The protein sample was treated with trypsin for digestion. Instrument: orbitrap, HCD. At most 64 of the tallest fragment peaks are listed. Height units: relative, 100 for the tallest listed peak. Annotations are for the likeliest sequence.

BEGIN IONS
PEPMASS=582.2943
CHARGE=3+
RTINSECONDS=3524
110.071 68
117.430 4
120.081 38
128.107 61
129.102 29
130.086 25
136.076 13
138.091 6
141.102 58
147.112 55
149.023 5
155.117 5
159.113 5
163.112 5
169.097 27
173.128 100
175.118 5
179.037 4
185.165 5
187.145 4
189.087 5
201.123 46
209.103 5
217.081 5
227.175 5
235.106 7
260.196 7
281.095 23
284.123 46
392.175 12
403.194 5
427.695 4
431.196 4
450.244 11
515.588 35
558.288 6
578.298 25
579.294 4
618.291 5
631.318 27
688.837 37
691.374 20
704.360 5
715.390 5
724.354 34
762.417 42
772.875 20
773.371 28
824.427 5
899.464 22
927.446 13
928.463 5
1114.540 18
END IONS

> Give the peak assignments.
110.071 is immonium H, 120.081 is immonium F, 129.102 is y1-H2O, 130.086 is y1-NH3, 141.102 is int. PA-CO, 147.112 is y1, 169.097 is int. PA, 173.128 is a2, 201.123 is b2, 209.103 is int. AH, 260.196 is y2, 284.123 is int. PAD, 450.244 is y8++, 515.588 is y15+++, 578.298 is y5, 631.318 is b6, 688.837 is y13++, 691.374 is y6, 724.354 is y14++, 762.417 is y7, 772.875 is y15++, 773.371 is y15++ M+1, 899.464 is y8

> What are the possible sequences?
  VTPADFGSAHALGC[Carbamidomethyl]TIK	0.99